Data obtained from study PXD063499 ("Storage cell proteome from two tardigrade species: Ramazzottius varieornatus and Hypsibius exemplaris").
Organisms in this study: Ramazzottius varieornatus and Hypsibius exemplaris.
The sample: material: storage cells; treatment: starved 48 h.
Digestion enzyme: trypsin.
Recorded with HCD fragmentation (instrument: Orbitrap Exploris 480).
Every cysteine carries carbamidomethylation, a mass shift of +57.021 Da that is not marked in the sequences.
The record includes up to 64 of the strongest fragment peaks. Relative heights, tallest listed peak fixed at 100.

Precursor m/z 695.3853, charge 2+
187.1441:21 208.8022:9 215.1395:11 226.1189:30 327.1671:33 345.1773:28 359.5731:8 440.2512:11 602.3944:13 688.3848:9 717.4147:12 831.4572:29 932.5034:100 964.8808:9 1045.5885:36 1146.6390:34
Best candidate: GSVTITNDGATILK - high, 90%
PTMs: none; Chemical formula: C59H104N16O22; Precursor error: +3.6 ppm; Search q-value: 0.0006; Measured neutral mass: 1388.756 Da; Stretches of unproven order: G1-V3, D8-K14
Peak assignments: 187.1441 = internal-TI-CO, 215.1395 = internal-TI, 226.1189 = b3-H2O, 327.1671 = b4-H2O, 345.1773 = b4, 440.2512 = b5-H2O, 717.4147 = y7, 831.4572 = y8, 932.5034 = y9, 1045.5885 = y10, 1146.6390 = y11